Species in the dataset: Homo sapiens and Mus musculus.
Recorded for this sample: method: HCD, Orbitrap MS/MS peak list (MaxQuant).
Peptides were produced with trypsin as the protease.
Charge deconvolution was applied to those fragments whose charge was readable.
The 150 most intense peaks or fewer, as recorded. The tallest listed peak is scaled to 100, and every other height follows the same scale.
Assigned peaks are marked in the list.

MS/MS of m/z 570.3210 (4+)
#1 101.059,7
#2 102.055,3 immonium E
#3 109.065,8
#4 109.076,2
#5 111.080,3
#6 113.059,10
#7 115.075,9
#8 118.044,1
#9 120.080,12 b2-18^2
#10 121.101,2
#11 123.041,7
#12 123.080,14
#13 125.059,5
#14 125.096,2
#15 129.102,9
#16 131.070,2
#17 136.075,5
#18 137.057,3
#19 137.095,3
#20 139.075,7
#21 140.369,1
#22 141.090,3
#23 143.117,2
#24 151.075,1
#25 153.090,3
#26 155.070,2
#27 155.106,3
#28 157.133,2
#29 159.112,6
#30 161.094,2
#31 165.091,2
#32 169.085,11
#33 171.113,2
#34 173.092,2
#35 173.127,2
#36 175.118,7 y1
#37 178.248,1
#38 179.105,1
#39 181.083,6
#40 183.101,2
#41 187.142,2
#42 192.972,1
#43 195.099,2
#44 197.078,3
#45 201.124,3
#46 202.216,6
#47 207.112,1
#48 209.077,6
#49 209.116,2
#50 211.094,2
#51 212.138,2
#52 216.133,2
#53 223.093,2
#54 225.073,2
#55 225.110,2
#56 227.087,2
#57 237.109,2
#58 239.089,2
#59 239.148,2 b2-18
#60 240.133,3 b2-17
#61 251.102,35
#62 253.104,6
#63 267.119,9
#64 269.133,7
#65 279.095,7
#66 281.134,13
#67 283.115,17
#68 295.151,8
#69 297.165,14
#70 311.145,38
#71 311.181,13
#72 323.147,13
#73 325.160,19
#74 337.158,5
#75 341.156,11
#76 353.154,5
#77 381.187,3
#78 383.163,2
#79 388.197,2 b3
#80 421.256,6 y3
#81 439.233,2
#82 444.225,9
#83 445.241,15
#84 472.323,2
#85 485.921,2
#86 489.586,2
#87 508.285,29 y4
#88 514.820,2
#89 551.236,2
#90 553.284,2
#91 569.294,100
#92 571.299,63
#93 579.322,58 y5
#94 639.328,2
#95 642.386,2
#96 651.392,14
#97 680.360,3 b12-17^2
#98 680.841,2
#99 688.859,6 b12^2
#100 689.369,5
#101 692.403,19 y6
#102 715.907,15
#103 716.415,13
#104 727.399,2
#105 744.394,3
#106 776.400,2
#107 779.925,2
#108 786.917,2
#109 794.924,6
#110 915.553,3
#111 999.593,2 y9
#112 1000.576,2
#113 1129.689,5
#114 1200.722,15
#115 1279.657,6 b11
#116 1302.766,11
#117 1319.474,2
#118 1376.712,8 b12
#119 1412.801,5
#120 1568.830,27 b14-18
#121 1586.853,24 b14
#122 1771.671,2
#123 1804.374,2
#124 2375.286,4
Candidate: QKMTLESFSKVPPLIASFVR
Posterior probability: 0.90
PTMs: none
Calculated mass: 2277.2555 Da
Intensity explained: 23%
Species: Mus musculus
Order not shown by the fragments: Q1-M3, T4-V11, P13-L14, F18-V19